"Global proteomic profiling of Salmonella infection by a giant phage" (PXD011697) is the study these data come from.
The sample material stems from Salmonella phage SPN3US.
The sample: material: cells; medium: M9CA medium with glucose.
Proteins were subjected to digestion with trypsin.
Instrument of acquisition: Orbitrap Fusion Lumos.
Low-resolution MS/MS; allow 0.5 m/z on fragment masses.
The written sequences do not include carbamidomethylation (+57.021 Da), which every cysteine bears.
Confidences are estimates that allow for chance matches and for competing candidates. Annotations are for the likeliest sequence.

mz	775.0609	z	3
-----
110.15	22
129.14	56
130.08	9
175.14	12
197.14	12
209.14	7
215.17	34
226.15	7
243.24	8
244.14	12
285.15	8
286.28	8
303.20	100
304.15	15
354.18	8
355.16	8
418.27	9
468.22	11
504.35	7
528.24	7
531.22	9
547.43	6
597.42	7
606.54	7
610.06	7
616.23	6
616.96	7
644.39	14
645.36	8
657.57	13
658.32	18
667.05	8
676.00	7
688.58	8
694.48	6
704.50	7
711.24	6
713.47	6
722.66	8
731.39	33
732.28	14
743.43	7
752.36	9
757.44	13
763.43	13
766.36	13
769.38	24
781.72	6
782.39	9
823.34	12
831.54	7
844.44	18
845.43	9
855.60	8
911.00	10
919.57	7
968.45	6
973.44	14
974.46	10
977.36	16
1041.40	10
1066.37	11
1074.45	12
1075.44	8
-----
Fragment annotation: imm(H) at 110.15, y1 at 175.14, a2 at 215.17, b2 at 243.24, y2-H2O at 285.15, y2 at 303.20, b3-NH3 at 354.18, y3 at 418.27, b4-H2O at 468.22, y4 at 531.22, y10 2+ at 606.54, y5 at 644.39, y5 13C at 645.36, b11 2+ at 676.00, y12-H2O 2+ at 704.50, y6 at 731.39, y6 13C at 732.28, b6-H2O at 743.43, prec-H2O 3+ at 769.38, y13 2+ at 782.39, b14-H2O 2+ at 831.54, y7 at 844.44, y7 13C at 845.43, y14 2+ at 855.60, y15 2+ at 919.57, y8 at 973.44, y8 13C at 974.46, y16 2+ at 977.36, y17 2+ at 1041.40
Possible identities: {"EIKDQFHVDHTELSLIDQR": 0.99}
Theoretical neutral mass: 2322.1604 Da
Matched intensity: 55%
Bond coverage: 14 of 18
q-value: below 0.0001
Protein's organism: Salmonella phage
Residues whose order the peaks leave open: E1-I2, H7-D9, H10-T11